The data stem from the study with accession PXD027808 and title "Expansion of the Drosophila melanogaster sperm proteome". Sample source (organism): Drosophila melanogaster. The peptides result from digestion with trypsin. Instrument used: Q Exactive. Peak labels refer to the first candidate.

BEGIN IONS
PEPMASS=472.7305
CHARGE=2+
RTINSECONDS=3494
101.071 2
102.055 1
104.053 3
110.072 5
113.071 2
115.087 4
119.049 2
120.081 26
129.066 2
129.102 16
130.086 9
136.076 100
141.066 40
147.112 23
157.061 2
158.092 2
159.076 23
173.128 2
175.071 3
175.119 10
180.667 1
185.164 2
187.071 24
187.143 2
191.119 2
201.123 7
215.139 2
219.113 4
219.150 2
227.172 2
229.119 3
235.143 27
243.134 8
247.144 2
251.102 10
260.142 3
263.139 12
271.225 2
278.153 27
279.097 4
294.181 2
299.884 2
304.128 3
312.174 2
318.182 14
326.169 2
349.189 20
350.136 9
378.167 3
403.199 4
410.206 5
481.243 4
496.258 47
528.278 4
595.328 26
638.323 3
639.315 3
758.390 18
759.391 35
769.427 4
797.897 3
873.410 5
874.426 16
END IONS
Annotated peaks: y1 147.112; y2 278.153; y3 349.189; y4 496.258; y5 595.328; y6 758.390; y7 873.410; b2 187.071; b3 350.136; y1-H2O 129.102; y1-NH3 130.086; y2-H2O 260.142; a2 159.076; internal FA-CO 191.119; internal FA 219.113; internal VF-CO 219.150; internal YV-CO 235.143; internal VF 247.144; internal DY-CO 251.102; internal YV 263.139; internal DY 279.097; internal VFA 318.182; internal DYV 378.167; internal YVF 410.206; internal YVFA 481.243; immonium M 104.053; immonium F 120.081; immonium Y 136.076
Proposed peptide: ADYVFAMK (0.99)
Molecular formula: C44H65N9O12S | Calculated mass: 943.4473 Da | Error: -0.9 ppm | Matched intensity: 72% | Cleavages seen: 7 of 7 | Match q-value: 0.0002 | Protein match: Dynein axonemal heavy chain 7 (Dhc36C, A0A6H2EJG3) | Observed mass: 943.446 Da